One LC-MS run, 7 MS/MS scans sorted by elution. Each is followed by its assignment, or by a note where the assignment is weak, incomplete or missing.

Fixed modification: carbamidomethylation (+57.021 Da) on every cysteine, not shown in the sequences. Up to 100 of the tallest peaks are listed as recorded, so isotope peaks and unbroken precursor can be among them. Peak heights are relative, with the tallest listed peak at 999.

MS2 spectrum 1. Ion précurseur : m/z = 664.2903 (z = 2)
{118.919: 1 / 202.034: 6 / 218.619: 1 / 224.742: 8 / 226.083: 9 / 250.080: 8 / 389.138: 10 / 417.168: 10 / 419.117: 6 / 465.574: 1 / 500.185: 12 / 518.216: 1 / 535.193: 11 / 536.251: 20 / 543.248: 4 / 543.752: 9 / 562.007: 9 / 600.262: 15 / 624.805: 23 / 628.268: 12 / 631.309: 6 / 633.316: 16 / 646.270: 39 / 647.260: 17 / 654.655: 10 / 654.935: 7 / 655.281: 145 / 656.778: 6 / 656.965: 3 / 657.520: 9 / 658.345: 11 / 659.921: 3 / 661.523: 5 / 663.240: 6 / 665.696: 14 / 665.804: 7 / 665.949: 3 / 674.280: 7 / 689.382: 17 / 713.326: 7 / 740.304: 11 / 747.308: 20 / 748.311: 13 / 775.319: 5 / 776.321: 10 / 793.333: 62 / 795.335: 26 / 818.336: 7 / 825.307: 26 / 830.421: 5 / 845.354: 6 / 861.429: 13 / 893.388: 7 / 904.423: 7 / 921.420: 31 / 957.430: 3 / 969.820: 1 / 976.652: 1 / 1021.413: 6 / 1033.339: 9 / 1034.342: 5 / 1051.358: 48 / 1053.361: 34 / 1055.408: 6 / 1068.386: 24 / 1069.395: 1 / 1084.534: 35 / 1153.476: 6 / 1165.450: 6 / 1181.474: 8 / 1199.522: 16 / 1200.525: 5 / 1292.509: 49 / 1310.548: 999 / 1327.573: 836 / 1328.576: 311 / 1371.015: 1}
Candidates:
1. QDYKEECDLK, probable
Calculated mass: 1326.5762 Da
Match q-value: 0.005
Precursor neutral mass: 1326.566 Da
Annotated peaks: b2-18 226.083, b3-18 389.138, b4-17 518.216, y9^2 600.262, b5-18 646.270, b5-17 647.260, p-18^2 655.281, b6-18 775.319, y6-17 776.321, b6 793.333, y7 921.420, b8-17 1051.358, b8 1068.386, b8 iso1 1069.395, a9 1153.476, b9 1181.474, y9 1199.522, y9 iso1 1200.525, p 1327.573, p iso1 1328.576

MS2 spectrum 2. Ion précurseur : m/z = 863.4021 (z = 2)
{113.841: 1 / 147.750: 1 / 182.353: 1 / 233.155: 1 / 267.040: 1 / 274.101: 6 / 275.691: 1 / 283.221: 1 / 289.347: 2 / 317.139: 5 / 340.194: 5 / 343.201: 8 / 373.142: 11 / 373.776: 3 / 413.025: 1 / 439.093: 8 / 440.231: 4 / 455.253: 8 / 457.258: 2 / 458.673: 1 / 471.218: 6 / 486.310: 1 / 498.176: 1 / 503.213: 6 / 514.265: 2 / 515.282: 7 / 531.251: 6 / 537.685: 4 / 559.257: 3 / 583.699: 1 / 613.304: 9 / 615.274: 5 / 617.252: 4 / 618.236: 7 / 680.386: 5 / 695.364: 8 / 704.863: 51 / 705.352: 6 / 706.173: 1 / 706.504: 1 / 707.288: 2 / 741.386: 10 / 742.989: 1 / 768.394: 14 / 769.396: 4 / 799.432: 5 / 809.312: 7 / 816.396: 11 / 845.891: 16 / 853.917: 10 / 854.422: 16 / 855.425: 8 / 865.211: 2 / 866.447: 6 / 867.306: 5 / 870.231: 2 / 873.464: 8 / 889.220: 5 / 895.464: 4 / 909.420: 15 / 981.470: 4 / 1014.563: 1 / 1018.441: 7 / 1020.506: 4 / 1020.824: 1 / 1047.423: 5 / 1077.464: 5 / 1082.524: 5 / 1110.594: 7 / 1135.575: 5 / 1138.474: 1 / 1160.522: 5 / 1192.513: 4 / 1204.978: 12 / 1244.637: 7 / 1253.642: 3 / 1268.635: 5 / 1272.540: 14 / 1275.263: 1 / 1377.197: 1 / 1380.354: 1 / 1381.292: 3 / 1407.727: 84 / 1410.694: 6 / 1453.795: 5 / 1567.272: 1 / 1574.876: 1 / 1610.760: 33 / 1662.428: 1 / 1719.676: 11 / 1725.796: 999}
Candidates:
1. DGTVEDKDWPQPGPGK, uncertain
Precursor neutral mass: 1724.790 Da
Annotated peaks: b3 274.101, y5 455.253, b6 617.252, y7 680.386, y8 866.447, y9 981.470, y15 1610.760

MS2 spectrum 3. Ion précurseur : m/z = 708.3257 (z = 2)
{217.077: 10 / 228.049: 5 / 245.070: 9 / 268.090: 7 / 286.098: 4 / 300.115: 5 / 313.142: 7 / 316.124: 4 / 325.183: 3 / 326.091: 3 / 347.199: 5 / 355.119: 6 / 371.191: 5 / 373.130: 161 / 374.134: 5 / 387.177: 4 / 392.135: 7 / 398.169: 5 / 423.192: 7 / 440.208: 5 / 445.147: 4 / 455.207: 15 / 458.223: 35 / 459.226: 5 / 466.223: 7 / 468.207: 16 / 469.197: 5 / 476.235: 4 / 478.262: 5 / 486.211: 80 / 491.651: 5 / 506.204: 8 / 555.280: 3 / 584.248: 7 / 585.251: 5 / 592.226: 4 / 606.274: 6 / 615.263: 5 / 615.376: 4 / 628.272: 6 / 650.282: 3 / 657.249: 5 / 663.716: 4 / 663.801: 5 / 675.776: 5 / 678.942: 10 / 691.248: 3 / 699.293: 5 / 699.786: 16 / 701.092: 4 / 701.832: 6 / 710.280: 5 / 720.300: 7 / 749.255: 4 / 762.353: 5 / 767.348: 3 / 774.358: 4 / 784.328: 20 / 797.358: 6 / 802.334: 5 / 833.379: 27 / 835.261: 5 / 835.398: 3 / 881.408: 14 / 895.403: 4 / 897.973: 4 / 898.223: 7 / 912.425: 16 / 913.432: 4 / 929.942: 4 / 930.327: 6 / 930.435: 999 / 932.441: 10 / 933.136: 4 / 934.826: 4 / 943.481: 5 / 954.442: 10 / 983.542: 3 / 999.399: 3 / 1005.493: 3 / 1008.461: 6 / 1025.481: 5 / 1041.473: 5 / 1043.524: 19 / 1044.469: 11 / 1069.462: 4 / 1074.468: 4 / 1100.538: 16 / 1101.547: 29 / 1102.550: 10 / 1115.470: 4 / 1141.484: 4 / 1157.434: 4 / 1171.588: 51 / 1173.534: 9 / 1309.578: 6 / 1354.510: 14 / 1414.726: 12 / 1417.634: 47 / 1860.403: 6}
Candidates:
1. DEAGIPLDEEAEK, probable
Calculated mass: 1414.6464 Da
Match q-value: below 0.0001
Precursor neutral mass: 1414.637 Da
Annotated peaks: a2 217.077, b2 245.070, b4-18 355.119, internal EAGI 371.191, b4 373.130, b4 iso1 374.134, internal PLDE 455.207, y4-18 458.223, y4-18 iso1 459.226, b5-18 468.207, y4 476.235, b5 486.211, internal PLDEE 584.248, internal PLDEE iso1 585.251, y6 720.300, y7 833.379, y8-18 912.425, y8-18 iso1 913.432, y8 930.435, y9 1043.524, b10 1069.462, y10 1100.538, y11 1171.588

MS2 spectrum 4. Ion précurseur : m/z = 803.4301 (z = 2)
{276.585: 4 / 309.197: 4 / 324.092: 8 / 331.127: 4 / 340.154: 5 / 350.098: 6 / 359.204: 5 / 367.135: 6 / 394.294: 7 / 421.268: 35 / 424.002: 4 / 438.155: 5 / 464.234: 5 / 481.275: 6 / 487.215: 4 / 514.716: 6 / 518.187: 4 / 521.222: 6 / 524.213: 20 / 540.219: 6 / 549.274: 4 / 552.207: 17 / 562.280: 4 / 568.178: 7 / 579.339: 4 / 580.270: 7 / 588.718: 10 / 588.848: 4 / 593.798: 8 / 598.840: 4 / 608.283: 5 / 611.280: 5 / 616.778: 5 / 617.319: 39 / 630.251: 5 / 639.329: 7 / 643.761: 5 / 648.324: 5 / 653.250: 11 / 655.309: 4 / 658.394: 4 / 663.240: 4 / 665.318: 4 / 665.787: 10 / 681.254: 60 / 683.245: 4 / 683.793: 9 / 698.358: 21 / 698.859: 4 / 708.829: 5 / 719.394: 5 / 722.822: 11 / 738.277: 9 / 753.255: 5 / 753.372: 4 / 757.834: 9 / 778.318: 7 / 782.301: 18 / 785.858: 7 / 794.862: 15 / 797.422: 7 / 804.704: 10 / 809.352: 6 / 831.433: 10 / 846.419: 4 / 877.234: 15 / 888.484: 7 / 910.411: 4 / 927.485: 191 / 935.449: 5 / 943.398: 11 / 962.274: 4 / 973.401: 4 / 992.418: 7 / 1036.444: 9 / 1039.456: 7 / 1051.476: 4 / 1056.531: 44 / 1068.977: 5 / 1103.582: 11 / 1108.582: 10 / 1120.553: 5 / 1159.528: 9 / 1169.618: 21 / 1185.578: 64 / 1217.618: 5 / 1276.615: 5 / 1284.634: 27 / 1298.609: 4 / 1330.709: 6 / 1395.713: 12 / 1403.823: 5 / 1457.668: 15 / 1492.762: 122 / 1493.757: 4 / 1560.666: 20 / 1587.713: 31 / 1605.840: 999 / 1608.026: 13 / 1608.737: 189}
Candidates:
1. LPPLPQNQVDIDTR, uncertain
Precursor neutral mass: 1604.846 Da
Annotated peaks: y12^2 698.358, y12^2 iso1 698.859, y7 846.419, b8 888.484, y10 1185.578, b12 1330.709, y12 1395.713, y13 1492.762, y13 iso1 1493.757

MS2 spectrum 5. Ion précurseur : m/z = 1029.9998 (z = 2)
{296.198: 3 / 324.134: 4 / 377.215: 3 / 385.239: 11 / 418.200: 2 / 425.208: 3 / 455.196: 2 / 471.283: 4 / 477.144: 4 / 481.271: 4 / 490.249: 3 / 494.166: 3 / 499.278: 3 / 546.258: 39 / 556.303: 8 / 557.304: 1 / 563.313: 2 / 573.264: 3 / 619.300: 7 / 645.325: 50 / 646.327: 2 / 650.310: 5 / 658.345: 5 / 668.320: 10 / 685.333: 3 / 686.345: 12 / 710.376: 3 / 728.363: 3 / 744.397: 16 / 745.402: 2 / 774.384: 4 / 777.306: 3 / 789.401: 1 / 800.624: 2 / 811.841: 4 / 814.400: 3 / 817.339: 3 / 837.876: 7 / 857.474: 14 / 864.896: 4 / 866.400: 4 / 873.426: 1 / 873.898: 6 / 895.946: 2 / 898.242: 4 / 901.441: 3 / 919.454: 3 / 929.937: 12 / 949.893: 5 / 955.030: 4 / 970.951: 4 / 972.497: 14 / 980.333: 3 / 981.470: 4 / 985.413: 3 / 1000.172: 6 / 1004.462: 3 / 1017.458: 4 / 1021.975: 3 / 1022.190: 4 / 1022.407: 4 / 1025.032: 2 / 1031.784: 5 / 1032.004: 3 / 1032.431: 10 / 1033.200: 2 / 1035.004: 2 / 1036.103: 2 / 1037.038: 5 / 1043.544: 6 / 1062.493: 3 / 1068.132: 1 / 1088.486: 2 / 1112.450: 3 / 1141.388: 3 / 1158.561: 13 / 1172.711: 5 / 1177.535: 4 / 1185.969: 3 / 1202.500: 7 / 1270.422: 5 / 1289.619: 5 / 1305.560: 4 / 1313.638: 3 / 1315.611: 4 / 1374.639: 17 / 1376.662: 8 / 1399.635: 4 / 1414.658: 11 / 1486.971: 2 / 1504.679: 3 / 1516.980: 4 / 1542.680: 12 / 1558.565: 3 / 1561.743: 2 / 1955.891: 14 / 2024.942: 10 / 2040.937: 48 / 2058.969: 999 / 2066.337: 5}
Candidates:
1. VTLANGESEDADLVVGADGAR, probable
Calculated mass: 2057.9865 Da
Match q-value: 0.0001
Precursor neutral mass: 2057.985 Da
Annotated peaks: b3-18 296.198, b4 385.239, y4 418.200, b5-18 481.271, b5 499.278, y6 546.258, b6 556.303, b6 iso1 557.304, y7 645.325, y7 iso1 646.327, b7-17 668.320, y8 744.397, y8 iso1 745.402, y17^2 837.876, y9 857.474, y19^2 929.937, y10 972.497, y11 1043.544, y12 1158.561, b12 1202.500, y14 1374.639, b14 1414.658, y16-18 1542.680, p 2058.969

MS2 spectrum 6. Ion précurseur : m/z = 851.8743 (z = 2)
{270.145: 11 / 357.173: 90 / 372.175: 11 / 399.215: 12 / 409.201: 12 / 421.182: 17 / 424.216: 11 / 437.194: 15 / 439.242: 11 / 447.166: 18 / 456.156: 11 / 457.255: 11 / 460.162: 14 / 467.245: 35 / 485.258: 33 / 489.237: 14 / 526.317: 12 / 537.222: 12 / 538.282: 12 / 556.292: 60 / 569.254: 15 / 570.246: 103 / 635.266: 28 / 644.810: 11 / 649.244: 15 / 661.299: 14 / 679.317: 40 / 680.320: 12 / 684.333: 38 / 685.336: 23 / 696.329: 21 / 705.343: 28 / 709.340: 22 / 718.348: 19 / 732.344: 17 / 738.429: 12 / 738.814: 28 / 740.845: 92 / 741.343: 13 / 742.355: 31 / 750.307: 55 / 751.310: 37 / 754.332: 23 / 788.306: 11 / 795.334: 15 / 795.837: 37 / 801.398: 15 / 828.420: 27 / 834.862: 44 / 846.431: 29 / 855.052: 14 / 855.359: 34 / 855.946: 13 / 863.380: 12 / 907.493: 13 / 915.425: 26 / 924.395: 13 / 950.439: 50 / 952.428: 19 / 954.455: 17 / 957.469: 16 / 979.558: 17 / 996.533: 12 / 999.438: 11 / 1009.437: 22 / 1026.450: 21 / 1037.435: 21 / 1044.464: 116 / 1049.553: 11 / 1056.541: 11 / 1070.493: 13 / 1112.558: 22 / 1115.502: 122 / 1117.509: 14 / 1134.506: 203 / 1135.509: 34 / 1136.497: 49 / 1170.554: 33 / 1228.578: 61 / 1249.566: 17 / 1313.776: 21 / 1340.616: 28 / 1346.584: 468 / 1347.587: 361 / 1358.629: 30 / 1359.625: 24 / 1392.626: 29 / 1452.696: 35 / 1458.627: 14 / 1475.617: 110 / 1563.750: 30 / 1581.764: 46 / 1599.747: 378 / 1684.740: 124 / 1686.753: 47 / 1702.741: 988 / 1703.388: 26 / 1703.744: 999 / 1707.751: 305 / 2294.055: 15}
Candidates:
1. LNEPDPSSLDVDMDR, secure
Calculated mass: 1701.7516 Da
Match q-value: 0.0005
Precursor neutral mass: 1701.734 Da
Annotated peaks: b3 357.173, y3 421.182, b4-17 437.194, b5 569.254, y5 635.266, y6 750.307, y6 iso1 751.310, y14^2 795.334, y7 863.380, y8 950.439, y9 1037.435, y10 1134.506, y10 iso1 1135.509, y12 1346.584, y12 iso1 1347.587, y13-17 1458.627, y13 1475.617, p 1702.741, p iso1 1703.744

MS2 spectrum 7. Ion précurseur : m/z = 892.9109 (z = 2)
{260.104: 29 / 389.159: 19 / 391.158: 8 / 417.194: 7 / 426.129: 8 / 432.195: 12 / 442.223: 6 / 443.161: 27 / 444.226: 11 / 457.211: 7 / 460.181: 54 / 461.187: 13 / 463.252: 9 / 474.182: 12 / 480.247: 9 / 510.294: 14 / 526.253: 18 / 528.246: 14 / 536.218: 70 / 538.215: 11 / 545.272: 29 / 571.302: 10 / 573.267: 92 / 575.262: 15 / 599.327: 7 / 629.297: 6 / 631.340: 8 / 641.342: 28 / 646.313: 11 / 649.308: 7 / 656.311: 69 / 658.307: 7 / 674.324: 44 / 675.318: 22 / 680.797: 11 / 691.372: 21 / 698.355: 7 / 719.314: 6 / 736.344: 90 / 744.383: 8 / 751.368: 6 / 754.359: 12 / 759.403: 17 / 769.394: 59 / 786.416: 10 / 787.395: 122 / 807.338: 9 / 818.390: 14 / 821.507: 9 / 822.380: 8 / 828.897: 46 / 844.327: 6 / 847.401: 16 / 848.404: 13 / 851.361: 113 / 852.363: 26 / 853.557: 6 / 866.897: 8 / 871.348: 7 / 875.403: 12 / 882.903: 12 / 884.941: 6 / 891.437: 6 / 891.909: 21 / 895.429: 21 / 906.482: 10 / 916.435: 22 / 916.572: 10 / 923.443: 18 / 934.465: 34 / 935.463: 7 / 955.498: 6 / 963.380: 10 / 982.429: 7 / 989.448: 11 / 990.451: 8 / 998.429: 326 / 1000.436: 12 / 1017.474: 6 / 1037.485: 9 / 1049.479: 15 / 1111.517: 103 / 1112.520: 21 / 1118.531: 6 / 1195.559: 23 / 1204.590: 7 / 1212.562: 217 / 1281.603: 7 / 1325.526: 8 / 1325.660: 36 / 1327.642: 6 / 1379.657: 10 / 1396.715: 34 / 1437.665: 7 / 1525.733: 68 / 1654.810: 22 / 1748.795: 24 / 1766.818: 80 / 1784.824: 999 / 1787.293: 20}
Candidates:
1. MQEALTLFDSICNSR, secure
Calculated mass: 1783.8233 Da
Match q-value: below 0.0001
Precursor neutral mass: 1783.807 Da
Annotated peaks: b2 260.104, b4-17 443.161, b4 460.181, b4 iso1 461.187, y4 536.218, a5 545.272, b5 573.267, y5 649.308, b6-18 656.311, b6 674.324, y6-17 719.314, y6 736.344, y13-18^2 754.359, a7 759.403, b7-18 769.394, b7 787.395, y14-18^2 818.390, y7 851.361, y7 iso1 852.363, b8 934.465, b8 iso1 935.463, y8 998.429, b9 1049.479, y9 1111.517, y9 iso1 1112.520, b10-18 1118.531, y10-17 1195.559, y10 1212.562, y11 1325.660, y12-17 1379.657, y12 1396.715, y13 1525.733, p 1784.824

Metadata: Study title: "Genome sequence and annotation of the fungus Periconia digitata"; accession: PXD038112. organism=Periconia digitata. Proteomic data were generated to support genome annotation of the fungus Periconia digitata, grown in several liquid media. Mycelium proteins were extracted sequentially with different buffers and analysed by LC-MS/MS. Sample details: strain: Y3 (CNCM I-4278); material: mycelium. The proteins underwent trypsin digestion. Instrument for these spectra: timsTOF Pro.